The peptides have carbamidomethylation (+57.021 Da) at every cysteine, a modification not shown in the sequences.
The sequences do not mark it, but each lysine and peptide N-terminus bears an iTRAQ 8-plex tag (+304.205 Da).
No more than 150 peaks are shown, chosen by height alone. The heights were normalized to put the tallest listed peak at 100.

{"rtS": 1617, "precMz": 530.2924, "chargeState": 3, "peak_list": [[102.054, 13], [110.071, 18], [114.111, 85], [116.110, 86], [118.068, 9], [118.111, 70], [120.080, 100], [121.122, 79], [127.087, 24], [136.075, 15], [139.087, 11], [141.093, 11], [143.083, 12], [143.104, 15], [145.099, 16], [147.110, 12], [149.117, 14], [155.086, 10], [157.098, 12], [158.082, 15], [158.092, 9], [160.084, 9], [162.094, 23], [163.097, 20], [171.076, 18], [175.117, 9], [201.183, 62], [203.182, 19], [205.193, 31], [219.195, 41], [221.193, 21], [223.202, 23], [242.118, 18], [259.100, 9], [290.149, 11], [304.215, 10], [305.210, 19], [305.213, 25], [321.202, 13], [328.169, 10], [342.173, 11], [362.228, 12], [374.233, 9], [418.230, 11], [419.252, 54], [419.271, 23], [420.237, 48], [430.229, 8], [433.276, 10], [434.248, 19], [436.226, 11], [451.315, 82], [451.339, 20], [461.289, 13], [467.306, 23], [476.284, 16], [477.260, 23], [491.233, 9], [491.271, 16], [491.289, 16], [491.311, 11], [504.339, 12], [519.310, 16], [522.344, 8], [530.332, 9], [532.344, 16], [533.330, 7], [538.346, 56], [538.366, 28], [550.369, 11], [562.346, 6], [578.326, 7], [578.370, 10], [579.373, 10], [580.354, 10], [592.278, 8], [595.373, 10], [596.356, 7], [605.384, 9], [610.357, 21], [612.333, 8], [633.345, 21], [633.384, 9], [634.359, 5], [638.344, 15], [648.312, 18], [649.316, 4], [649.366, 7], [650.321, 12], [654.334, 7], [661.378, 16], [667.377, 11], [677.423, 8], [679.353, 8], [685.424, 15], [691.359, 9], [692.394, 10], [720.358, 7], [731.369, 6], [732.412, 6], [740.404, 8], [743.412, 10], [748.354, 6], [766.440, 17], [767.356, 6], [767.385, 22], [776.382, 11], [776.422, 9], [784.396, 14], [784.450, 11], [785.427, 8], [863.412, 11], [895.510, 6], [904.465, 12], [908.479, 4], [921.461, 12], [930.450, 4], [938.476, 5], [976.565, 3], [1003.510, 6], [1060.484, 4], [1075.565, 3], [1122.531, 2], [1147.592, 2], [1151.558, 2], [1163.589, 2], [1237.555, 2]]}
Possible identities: {"NLEDQFSK": 0.99}
Elemental formula: C56[13C]14H113N17[15N]2O22
Share of listed intensity explained: 30%
Cleavages seen: 7 of 7
Source protein: Raftlin, lipid raft linker 1 (RFTN1, A0ABI7YLI6)
Protein positions: 495-502
Protein's organism: Felis catus
Precursor neutral mass: 1587.855 Da
Order not shown by the fragments: none
Labelled peaks: 102.054 immonium E, 114.111 reporter, 116.110 reporter, 118.111 reporter, 121.122 reporter, 305.210 cleaved tag, 419.252 b1, 451.315 y1, 504.339 a2, 532.344 b2, 538.346 y2, 633.384 a3, 661.378 b3, 685.424 y3, 776.422 b4, 904.465 b5

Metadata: The sample was taken from Felis catus. Conditions of this sample: time: 7 days post-infection. The digesting enzyme was trypsin. Mass spectrometer used: TripleTOF 5600.